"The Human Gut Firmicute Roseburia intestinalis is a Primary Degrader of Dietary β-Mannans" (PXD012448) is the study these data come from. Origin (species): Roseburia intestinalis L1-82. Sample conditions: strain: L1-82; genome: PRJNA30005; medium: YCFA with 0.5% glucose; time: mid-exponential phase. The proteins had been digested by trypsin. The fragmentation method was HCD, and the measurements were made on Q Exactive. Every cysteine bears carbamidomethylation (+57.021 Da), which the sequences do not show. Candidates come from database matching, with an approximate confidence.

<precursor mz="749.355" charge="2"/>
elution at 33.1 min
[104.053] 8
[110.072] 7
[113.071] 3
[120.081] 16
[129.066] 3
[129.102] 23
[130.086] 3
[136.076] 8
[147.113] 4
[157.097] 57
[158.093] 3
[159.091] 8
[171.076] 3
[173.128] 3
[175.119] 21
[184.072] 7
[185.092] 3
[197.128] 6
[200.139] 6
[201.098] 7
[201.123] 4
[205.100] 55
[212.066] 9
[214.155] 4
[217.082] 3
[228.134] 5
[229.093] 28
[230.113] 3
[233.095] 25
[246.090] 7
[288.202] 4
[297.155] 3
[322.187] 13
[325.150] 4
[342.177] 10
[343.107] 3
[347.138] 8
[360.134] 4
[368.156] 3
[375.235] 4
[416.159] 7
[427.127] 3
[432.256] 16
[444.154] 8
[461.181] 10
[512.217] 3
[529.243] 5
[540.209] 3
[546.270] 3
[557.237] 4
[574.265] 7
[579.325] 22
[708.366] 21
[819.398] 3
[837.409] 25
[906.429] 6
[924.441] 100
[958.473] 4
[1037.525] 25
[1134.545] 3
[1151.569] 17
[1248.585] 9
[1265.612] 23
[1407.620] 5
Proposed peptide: TMNNLSEEFGSIR (prob. 0.99)
Mods: none
Elemental formula: C62H100N18O23S
Calculated mass: 1496.6929 Da
Bond coverage: 11 of 12
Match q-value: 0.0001
Species: Roseburia intestinalis
Observed mass: 1496.695 Da
Order not shown by the fragments: T1-M2
Peak labels: 175.119 y1 +R, 288.202 y2 +I, 375.235 y3 +S, 432.256 y4 +G, 579.325 y5 +F, 708.366 y6 +E, 837.409 y7 +E, 924.441 y8 +S, 1037.525 y9 +L, 1151.569 y10 +N, 1265.612 y11 +N, 233.095 b2 +TM, 347.138 b3 +N, 461.181 b4 +N, 574.265 b5 +L, 158.093 y1-NH3, 819.398 y7-H2O, 906.429 y8-H2O, 1134.545 y10-NH3, 1248.585 y11-NH3, 444.154 b4-NH3, 557.237 b5-NH3, 205.100 a2, 546.270 a5, 173.128 internal-LS-CO, 200.139 internal-NL-CO, 201.098 internal-NN-CO, 201.123 internal-LS, 217.082 internal-SE, 228.134 internal-NL, 229.093 internal-NN, 246.090 internal-MN, 342.177 internal-NNL, 360.134 internal-MNN, 104.053 immonium M, 120.081 immonium F